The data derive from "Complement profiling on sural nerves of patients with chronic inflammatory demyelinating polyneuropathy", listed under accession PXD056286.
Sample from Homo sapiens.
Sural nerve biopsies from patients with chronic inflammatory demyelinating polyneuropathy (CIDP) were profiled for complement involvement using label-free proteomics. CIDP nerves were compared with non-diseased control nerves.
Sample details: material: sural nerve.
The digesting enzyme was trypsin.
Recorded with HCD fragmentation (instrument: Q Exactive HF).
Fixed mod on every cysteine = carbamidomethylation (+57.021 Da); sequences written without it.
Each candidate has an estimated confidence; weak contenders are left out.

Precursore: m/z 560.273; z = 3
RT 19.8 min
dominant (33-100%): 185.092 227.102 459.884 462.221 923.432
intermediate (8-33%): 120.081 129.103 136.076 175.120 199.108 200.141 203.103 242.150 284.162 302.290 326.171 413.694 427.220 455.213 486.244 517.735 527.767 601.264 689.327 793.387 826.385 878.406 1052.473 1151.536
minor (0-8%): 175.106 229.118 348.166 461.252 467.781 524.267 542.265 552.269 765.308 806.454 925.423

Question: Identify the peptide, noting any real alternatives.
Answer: TTVPEVEPPQDSHSR (confidence 0.99)

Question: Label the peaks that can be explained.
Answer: 923.43 = y8, 462.22 = y8^2+, 185.09 = b2-18, 227.10 = internal PE, 459.88 = y12^3+, 455.21 = internal PEVE, 326.17 = internal VPE, 284.16 = b3-18, 826.39 = y7, 203.10 = b2, 1052.47 = y9, 199.11 = internal PE-28, 689.33 = y12^2+, 1151.54 = y10, 486.24 = y4, 601.26 = y5, 517.74 = y9-18^2+, 413.69 = y7^2+, 175.12 = y1, 427.22 = internal TVPE, 229.12 = internal EV, 552.27 = internal PEVEP, 175.11 = a2